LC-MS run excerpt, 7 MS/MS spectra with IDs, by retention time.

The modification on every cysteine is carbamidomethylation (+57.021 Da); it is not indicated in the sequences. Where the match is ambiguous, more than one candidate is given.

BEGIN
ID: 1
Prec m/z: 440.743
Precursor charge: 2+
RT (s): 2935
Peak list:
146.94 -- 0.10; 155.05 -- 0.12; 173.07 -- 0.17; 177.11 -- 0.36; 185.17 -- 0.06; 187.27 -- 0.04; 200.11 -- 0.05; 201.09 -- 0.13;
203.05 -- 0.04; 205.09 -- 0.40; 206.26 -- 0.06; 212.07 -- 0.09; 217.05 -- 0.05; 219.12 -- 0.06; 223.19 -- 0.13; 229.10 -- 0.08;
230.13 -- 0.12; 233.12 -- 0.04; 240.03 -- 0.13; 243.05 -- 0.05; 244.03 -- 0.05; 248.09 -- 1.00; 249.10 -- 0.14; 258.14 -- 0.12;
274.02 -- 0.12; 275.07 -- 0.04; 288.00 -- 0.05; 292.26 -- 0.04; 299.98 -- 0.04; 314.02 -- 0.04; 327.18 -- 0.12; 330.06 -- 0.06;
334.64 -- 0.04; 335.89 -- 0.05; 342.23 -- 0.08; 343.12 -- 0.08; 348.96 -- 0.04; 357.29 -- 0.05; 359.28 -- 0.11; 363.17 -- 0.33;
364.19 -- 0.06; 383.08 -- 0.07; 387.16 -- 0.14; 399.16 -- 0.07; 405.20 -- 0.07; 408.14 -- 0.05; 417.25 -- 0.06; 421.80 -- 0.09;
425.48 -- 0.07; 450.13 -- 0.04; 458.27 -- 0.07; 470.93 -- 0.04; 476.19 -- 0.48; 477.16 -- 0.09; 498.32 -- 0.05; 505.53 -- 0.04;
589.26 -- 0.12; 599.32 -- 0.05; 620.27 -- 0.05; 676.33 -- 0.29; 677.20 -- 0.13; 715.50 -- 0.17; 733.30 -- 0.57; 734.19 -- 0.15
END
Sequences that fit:
#1 FGSIIDTK | 99%
Calculated monoisotopic mass: 879.4702 Da | Intensity explained: 56% | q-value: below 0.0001
Assigned peaks: 248.09 y2, 733.30 y7, 476.19 y4, 205.09 b2, 177.11 a2, 363.17 y3, 676.33 y6, 734.19 y7 iso1, 387.16 b4-H2O, 677.20 y6 iso1, 274.02 b3-H2O, 589.26 y5, 146.94 y1, 477.16 y4 iso1, 458.27 y4-H2O, 405.20 b4, 364.19 y3 iso1

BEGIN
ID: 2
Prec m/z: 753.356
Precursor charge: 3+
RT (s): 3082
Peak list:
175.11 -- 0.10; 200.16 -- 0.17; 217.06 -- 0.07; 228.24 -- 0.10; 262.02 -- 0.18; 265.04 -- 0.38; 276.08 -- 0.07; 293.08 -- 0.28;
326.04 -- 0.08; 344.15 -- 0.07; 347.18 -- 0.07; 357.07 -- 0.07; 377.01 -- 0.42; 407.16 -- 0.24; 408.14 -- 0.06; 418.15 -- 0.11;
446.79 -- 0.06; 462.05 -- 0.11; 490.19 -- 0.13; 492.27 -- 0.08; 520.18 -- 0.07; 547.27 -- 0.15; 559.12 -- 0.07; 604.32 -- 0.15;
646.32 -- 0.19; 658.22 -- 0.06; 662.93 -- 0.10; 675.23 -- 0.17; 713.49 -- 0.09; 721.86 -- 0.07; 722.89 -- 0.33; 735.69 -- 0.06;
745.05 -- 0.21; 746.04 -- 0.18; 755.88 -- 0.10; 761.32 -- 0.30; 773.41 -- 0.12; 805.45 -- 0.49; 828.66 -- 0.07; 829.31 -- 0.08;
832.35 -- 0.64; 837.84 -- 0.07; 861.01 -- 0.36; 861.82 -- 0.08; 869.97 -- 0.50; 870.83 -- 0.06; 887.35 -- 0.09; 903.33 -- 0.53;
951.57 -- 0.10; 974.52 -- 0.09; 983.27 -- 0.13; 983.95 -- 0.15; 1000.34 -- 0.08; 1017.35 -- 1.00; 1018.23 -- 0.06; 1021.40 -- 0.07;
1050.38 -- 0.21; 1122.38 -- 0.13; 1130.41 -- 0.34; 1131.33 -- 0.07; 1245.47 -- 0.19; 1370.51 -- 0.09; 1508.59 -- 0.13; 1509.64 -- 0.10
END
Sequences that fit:
#1 YENIETPSSDTETM(ox)EIVKR | 99%
Calculated monoisotopic mass: 2257.0420 Da | Intensity explained: 32% | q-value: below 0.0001
Assigned peaks: 869.97 y15^2, 805.45 y14^2, 265.04 a2, 861.01 y15-H2O^2, 293.08 b2, 407.16 b3, 983.95 y17^2, 1122.38 y9, 1508.59 y13, 773.41 y6-H2O, 662.93 y11^2, 175.11 y1, 1509.64 y13 iso1, 974.52 y17-H2O^2, 829.31 b7-H2O, 492.27 a4, 520.18 b4, 408.14 b3 iso1, 446.79 y7^2

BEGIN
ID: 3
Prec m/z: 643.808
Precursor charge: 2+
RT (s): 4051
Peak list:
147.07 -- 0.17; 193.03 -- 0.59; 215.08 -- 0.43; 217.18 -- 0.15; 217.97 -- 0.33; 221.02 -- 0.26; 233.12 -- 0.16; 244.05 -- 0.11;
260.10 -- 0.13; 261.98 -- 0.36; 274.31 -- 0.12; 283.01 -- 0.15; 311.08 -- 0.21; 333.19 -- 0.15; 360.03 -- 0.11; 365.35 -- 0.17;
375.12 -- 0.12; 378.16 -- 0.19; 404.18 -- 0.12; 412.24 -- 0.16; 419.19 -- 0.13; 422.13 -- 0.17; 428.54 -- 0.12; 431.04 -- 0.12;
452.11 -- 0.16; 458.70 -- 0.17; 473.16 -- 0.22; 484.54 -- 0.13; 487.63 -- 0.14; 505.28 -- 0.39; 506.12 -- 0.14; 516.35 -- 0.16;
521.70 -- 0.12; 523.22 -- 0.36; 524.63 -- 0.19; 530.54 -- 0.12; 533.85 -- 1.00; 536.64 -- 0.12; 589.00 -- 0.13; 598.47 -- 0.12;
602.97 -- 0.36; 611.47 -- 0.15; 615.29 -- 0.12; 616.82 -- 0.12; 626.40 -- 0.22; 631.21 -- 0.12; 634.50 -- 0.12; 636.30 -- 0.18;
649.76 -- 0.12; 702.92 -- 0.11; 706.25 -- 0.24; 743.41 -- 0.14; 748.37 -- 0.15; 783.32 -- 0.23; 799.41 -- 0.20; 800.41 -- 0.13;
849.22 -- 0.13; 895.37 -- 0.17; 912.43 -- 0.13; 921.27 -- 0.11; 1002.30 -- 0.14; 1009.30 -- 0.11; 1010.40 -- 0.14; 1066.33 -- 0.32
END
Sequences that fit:
#1 GYGPEM(ox)ITGFAK | 99%
Calculated monoisotopic mass: 1285.6013 Da | Intensity explained: 40% | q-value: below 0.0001
Assigned peaks: 533.85 y10^2, 193.03 a2, 505.28 y9^2, 523.22 y5, 217.97 y2, 1066.33 y10, 221.02 b2, 783.32 y7, 636.30 y6, 895.37 y8-NH3, 147.07 y1, 422.13 y4, 260.10 b3-H2O, 912.43 y8, 375.12 b4, 615.29 y11^2, 404.18 y4-H2O, 1009.30 y9

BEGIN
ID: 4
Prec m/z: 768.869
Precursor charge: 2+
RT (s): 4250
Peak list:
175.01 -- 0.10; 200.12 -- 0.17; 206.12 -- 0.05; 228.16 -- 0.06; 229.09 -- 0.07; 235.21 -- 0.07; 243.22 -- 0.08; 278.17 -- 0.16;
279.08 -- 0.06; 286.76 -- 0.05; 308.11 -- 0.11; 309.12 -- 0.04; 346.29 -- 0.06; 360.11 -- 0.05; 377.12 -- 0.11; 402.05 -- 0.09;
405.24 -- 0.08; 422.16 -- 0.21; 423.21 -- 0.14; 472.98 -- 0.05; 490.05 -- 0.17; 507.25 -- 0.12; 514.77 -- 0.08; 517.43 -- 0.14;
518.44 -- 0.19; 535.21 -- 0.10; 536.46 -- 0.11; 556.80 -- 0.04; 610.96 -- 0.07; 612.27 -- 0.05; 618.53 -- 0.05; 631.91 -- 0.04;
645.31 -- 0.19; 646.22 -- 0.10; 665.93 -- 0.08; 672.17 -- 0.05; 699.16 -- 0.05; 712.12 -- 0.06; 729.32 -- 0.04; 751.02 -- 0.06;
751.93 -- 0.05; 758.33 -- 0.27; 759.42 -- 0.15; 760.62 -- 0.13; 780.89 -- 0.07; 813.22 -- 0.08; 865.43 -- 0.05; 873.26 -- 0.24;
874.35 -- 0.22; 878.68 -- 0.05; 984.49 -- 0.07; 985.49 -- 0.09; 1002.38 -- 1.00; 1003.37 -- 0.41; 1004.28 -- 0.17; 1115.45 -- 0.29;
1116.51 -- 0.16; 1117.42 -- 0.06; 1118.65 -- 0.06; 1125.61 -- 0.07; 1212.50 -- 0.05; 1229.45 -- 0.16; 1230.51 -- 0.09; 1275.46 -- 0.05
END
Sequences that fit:
#1 SGYNIEDLQDNLR | 99%
Calculated monoisotopic mass: 1535.7216 Da | Intensity explained: 52% | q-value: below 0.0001
Assigned peaks: 1002.38 y8, 1003.37 y8 iso1, 1115.45 y9, 758.33 y6, 873.26 y7, 422.16 b4, 645.31 y5, 1116.51 y9 iso1, 1229.45 y10, 759.42 y6 iso1, 507.25 a5, 308.11 b3, 535.21 b5, 175.01 y1, 985.49 y8-NH3, 1230.51 y10 iso1, 402.05 y3, 405.24 b4-NH3, 984.49 y8-H2O, 1212.50 y10-NH3

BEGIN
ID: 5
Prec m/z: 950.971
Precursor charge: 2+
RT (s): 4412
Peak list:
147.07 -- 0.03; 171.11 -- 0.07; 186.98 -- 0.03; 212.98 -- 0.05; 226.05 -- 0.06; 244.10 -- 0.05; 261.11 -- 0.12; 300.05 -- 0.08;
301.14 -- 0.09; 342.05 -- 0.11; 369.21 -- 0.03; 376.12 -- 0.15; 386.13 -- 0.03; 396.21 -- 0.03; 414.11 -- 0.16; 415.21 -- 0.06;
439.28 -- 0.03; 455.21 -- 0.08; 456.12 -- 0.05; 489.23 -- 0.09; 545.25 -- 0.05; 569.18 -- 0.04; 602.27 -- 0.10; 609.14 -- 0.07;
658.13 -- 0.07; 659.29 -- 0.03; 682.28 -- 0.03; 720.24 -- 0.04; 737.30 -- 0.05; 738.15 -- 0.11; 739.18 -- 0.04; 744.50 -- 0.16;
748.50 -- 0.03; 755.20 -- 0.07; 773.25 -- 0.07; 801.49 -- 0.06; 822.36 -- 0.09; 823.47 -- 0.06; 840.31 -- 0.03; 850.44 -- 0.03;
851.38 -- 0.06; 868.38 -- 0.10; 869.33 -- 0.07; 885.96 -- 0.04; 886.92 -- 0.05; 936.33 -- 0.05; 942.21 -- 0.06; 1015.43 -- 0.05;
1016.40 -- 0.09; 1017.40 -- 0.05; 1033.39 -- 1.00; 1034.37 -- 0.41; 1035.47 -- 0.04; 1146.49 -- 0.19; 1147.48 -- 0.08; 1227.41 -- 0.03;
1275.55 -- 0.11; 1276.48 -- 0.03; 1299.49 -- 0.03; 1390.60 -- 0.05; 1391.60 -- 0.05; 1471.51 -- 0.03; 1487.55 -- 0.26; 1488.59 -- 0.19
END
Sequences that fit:
#1 LGENPDELPNGYLIDNK | 99%
Calculated monoisotopic mass: 1899.9214 Da | Intensity explained: 81% | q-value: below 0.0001
Assigned peaks: 1033.39 y9, 1034.37 y9 iso1, 1487.55 y13, 1146.49 y10, 1488.59 y13 iso1, 744.50 y13^2, 414.11 b4, 376.12 y3, 261.11 y2, 1275.55 y11, 738.15 b7-NH3, 868.38 b8, 602.27 y5, 489.23 y4, 1016.40 y9-NH3, 822.36 y7, 1147.48 y10 iso1, 300.05 b3, 609.14 b6-NH3, 171.11 b2, 755.20 b7, 869.33 b8 iso1, 851.38 b8-NH3, 415.21 b4 iso1, 801.49 y14^2, 823.47 y7 iso1, 244.10 y2-NH3, 737.30 b7-H2O, 1390.60 y12, 936.33 y8, 1391.60 y12 iso1, 1015.43 y9-H2O, 1017.40 y9-NH3 iso1, 739.18 b7-NH3 iso1, 840.31 a8, 386.13 a4, 850.44 b8-H2O, 1276.48 y11 iso1, 147.07 y1, 396.21 b4-H2O, 1299.49 b12

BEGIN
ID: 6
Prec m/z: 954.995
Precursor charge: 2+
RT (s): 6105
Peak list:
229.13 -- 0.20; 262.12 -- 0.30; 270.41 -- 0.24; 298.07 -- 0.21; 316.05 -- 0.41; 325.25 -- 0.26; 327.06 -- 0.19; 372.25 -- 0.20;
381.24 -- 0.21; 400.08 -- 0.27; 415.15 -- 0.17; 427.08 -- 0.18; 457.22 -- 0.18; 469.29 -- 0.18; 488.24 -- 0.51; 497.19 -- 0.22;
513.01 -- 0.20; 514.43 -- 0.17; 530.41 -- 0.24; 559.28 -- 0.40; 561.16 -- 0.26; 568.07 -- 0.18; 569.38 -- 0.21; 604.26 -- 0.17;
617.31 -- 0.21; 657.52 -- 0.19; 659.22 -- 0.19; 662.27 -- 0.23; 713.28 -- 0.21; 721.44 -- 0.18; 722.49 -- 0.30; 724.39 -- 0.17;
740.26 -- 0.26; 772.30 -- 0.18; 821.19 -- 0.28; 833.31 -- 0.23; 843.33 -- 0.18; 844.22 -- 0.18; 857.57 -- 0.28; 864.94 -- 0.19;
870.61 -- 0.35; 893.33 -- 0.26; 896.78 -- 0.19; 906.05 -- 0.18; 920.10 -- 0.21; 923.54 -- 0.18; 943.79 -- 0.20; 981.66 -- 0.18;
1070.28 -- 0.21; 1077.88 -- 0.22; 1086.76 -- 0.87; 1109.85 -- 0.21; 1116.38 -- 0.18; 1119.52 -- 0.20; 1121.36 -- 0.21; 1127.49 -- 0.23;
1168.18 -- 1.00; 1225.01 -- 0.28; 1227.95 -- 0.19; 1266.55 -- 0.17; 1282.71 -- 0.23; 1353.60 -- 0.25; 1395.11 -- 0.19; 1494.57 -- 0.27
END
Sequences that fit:
#1 EGEVVEFGGLLGYAPIMK | 90%
Calculated monoisotopic mass: 1907.9703 Da | Intensity explained: 16% | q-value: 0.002
Assigned peaks: 488.24 y4, 316.05 b3, 559.28 y5, 722.49 y6, 298.07 b3-H2O, 1119.52 y11, 772.30 b7-H2O, 415.15 b4, 1266.55 y12

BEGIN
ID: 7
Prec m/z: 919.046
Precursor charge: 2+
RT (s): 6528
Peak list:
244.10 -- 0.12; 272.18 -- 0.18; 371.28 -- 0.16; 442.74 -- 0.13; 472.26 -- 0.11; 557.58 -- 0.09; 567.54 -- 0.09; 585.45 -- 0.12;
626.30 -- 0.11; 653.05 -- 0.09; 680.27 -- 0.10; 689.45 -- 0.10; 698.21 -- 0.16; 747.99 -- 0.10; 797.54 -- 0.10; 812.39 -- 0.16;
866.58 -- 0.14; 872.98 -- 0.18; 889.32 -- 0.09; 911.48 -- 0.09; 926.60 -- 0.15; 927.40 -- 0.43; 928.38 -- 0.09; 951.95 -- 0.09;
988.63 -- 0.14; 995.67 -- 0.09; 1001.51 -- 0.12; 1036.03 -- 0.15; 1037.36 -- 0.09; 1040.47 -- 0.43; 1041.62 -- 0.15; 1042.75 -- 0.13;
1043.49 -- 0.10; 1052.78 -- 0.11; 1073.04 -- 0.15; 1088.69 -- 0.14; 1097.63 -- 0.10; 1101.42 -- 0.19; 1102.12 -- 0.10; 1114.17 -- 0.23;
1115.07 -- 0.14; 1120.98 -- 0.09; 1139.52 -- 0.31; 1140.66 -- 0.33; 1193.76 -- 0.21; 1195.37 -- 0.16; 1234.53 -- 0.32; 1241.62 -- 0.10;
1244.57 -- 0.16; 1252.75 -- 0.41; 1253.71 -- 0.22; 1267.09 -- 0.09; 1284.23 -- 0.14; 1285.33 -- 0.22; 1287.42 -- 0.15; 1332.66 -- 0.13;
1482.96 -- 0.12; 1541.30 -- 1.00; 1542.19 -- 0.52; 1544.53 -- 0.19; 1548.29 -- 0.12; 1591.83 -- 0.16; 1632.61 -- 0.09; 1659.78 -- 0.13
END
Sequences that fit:
#1 SGVIDILVIDSVAALVPR | 99%
Calculated monoisotopic mass: 1836.0720 Da | Intensity explained: 30% | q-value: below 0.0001
Assigned peaks: 1040.47 y10, 927.40 y9, 1252.75 y12, 1139.52 y11, 1253.71 y12 iso1, 272.18 y2, 698.21 b7, 371.28 y3, 812.39 y8, 1041.62 y10 iso1, 244.10 b3, 585.45 b6, 472.26 b5, 626.30 y6, 680.27 b7-H2O, 797.54 b8 or y15^2, 928.38 y9 iso1

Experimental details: In terms of species, the sample is from Filifactor alocis. Recorded for this sample: material: cells; medium: fastidious anaerobe agar; time: 3 days; extract: tryptic digest (PreOmics iST). The enzyme used for digestion was trypsin. Run on Orbitrap Fusion, fragmented with HCD. Low-resolution MS/MS; allow 0.5 m/z on fragment masses.